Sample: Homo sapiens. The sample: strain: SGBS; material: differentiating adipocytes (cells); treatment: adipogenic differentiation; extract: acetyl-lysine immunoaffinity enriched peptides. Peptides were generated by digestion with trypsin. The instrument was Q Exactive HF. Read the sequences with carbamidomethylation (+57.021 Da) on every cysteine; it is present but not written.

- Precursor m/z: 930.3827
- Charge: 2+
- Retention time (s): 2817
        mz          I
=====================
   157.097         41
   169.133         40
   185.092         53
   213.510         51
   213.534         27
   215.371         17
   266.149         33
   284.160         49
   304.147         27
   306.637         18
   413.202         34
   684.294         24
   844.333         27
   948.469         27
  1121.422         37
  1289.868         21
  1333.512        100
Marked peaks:
m/z 684.29: y5
m/z 844.33: y6 +C
m/z 1121.42: y8 +NY
m/z 1333.51: y10 +PD
m/z 185.09: b2 +SP
m/z 284.16: b3 +V
m/z 413.20: b4 +E
m/z 266.15: b3-H2O
m/z 157.10: a2
Peptide: SPVENPDNYCFCTEK
Estimated confidence: 99%
Calculated mass: 1858.7502 Da; Mass error: +0.3 ppm; Cleavages seen: 7 of 14; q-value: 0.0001; Protein: Platelet glycoprotein 4 (CD36, P16671); Position in protein: 302-316; Protein's organism: Homo sapiens; Peptide ends: one end was not made by the enzyme; Residues whose order the peaks leave open: S1-P2, P6-D7, N8-Y9, F11-K15